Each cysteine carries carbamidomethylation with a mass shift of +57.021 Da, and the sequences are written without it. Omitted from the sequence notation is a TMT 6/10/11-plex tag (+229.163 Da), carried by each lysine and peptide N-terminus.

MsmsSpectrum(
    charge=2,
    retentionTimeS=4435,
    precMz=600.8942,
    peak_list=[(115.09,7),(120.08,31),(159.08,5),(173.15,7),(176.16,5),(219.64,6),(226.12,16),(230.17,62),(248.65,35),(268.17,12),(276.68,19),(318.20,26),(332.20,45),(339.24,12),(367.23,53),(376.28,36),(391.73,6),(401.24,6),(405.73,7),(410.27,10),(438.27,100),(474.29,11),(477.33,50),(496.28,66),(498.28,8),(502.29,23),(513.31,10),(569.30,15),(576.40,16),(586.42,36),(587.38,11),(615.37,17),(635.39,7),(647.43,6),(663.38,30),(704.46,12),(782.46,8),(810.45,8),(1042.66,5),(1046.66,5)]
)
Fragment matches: 376.28 y1+; 586.42 y3+; 401.24 b2+; 502.29 b3+; 615.37 b4+; 474.29 a3+; 587.38 a4+; 230.17 cleaved tag
Best hit: GNTIPLK, probability 90%
Modifications: only the fixed ones; Monoisotopic mass: 1199.7644 Da; Cleavages seen: 4 of 6; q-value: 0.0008; Source protein: Acetyl-coenzyme A synthetase (acsA, B8FTY5); Taxon: Desulfitobacterium hafniense

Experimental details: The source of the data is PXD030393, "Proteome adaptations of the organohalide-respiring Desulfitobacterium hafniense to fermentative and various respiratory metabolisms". This sample is of Desulfitobacterium hafniense DCB-2 origin. Experimental condition: strain: DCB-2; material: cells; extract: OFF-Gel peptide fraction; fraction: 12. The sample was digested using trypsin. Acquisition: HCD on Orbitrap Fusion Lumos.